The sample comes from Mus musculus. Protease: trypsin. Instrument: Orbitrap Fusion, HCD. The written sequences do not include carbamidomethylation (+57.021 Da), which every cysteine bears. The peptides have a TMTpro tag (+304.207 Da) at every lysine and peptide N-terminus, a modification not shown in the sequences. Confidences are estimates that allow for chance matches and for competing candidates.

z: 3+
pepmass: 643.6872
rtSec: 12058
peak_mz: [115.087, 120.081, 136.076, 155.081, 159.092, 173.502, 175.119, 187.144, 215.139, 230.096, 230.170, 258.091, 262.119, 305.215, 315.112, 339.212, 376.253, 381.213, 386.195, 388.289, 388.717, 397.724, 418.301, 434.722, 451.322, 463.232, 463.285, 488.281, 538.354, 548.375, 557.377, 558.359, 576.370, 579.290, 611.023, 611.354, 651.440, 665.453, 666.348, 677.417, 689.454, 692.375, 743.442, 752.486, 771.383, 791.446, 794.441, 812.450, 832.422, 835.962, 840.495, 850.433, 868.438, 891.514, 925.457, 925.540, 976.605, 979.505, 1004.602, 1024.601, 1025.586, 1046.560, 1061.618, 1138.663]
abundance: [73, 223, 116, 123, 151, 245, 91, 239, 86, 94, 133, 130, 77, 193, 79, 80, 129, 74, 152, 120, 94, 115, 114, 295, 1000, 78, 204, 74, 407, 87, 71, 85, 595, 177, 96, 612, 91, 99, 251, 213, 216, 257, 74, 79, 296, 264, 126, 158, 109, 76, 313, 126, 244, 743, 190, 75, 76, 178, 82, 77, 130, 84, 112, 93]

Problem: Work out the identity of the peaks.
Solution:
y1	451.322
b6	891.514
y2	611.354
b3	576.370
y3	771.383
y4++	434.722
y4	868.438
b4	689.454
b2	463.285
cleaved tag	305.215
y5	925.457
y3++	386.195
PC internal	258.091
b1	376.253
GP internal	155.081
b8	1061.618
PC-CO internal	230.096
a3	548.375
b3-H2O	558.359
b7	1004.602
GPC internal	315.112
y5++	463.232
a7	976.605

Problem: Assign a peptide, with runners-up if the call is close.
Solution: ASLLSDLGPCCK
Estimated confidence: 0.99

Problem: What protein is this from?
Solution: Zinc finger CCCH domain-containing protein 13 (Zc3h13, E9Q784), residues 1643 to 1654.

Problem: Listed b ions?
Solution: b1, b2, b3, b4, b6, b7 and b8.